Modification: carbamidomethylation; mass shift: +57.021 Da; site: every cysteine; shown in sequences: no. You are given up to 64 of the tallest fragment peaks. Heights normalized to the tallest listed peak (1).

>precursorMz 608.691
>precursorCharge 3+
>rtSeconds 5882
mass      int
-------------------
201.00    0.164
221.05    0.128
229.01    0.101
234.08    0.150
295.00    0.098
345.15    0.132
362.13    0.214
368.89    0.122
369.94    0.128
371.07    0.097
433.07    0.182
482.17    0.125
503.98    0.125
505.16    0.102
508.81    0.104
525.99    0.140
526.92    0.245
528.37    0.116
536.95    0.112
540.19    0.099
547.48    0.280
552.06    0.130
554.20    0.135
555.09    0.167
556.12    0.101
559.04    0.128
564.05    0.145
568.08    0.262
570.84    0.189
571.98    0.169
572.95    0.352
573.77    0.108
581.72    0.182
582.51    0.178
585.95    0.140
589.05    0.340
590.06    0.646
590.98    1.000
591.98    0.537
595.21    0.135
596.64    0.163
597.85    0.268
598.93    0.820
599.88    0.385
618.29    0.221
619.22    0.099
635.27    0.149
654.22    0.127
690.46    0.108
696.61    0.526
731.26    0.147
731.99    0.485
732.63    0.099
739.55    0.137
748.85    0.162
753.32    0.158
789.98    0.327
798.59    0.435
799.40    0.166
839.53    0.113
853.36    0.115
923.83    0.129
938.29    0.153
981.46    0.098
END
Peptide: DLVNLVVVAGLLNAAQSK
Confidence: confident
Modified residues: none; Molecular formula: C81H142N22O25; Calculated monoisotopic mass: 1823.0516 Da; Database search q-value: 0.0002
Matched peaks:
a2+ 201.00
b2+ 229.01
y2+ 234.08
y3+ 362.13
y4+ 433.07
y5+ 503.98
b11++ 547.48
b5+ 555.09
y12++ 585.95
y6+ 618.29
y6+ M+1 619.22
y13++ 635.27
b6+ 654.22
b14++ 696.61
y7+ 731.26
b15++ 731.99
y15++ 748.85
b7+ 753.32
y16++ 798.59
b17++ 839.53

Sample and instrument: Digestion: trypsin. Peptides were fragmented with CID. Expect fragment mass errors of up to 0.5 m/z.